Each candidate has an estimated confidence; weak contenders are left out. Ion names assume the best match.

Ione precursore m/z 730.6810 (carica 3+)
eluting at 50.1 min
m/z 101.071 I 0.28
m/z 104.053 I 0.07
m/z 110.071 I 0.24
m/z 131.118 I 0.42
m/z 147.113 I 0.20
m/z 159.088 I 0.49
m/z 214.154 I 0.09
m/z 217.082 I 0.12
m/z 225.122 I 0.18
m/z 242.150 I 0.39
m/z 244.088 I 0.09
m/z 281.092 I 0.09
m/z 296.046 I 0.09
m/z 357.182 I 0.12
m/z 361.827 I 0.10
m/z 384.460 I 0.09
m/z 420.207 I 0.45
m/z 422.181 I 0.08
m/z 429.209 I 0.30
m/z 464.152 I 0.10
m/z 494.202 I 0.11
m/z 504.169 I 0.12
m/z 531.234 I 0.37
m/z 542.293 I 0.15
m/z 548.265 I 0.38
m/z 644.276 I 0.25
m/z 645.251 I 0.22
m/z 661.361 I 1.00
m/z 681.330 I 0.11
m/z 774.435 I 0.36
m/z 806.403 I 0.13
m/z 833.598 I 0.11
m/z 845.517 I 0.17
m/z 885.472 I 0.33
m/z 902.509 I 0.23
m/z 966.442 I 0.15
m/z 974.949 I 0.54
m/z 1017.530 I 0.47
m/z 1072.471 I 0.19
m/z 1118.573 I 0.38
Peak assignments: {"147.113": "y_1 +K", "420.207": "y_4 +GSE", "548.265": "y_5 +Q", "661.361": "y_6 +L", "774.435": "y_7 +L", "902.509": "y_8 +Q", "1017.530": "y_9 +D", "1118.573": "y_10 +T", "974.949": "y_17++", "242.150": "b_2 +LQ", "1072.471": "b_9", "531.234": "y_5-NH3", "885.472": "y_8-NH3", "966.442": "y_17-NH3++", "225.122": "b_2-NH3", "214.154": "a_2", "217.082": "int(TD)", "101.071": "Q immonium", "110.071": "H immonium"}
Proposed peptide: LQSGTHC[Methylthio]LWTDQLLQGSEK, 99%
Chemical formula: C93H148N26O31S2; Calculated monoisotopic mass: 2189.0245 Da; Precursor mass error: -1.5 ppm; From protein: Metalloproteinase inhibitor 1 (TIMP1, P01033); Protein's organism: Homo sapiens

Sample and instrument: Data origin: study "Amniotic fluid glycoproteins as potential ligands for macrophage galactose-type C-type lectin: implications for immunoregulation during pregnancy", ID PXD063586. organism=Homo sapiens. Sample conditions: material: amniotic fluid. Protease for the digest: trypsin. MS/MS acquired on Orbitrap Exploris 480.